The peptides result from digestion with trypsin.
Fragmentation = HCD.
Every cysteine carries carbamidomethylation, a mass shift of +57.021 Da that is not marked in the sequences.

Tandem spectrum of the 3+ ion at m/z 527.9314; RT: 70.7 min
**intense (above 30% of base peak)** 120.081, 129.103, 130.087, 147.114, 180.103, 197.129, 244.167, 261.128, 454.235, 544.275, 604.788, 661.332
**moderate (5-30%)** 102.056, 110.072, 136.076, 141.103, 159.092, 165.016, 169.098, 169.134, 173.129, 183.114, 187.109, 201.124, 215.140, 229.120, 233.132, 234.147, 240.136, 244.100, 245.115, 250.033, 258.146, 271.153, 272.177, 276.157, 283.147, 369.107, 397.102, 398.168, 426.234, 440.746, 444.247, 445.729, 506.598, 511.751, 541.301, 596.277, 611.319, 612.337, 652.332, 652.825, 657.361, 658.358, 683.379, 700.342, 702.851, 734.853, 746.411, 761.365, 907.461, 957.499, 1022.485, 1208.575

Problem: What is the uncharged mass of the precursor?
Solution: 1580.772 Da, the result of (m/z minus 1.00728) times 3.

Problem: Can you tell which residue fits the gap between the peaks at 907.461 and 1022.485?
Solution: For a gap of 115.024, the match is aspartate (D), with residue mass 115.027.

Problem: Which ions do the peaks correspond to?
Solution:
147.11,y1 +K
234.15,y2 +S
907.46,y8
454.24,y8++
1022.49,y9 +D
511.75,y9++
1208.58,y10 +W
604.79,y10++
661.33,y11++ +I
734.85,y12++ +M(+15.99)
261.13,b2 +LM(+15.99)
129.10,y1-H2O
130.09,y1-NH3
159.09,y3-H2O++
445.73,y8-NH3++
596.28,y10-NH3++
652.33,y11-H2O++
652.83,y11-NH3++
702.85,y12-CH4SO++
197.13,b2-CH4SO
611.32,b5-CH4SO
233.13,a2
506.60,parent-CH4SO+++

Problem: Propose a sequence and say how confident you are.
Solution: LM(+15.99)IWDTRSNNTSK (firm, 99%)

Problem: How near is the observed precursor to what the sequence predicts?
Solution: Theoretical m/z 527.9278; mass error +6.7 ppm.

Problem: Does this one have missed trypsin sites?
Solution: 1 skipped, after R7.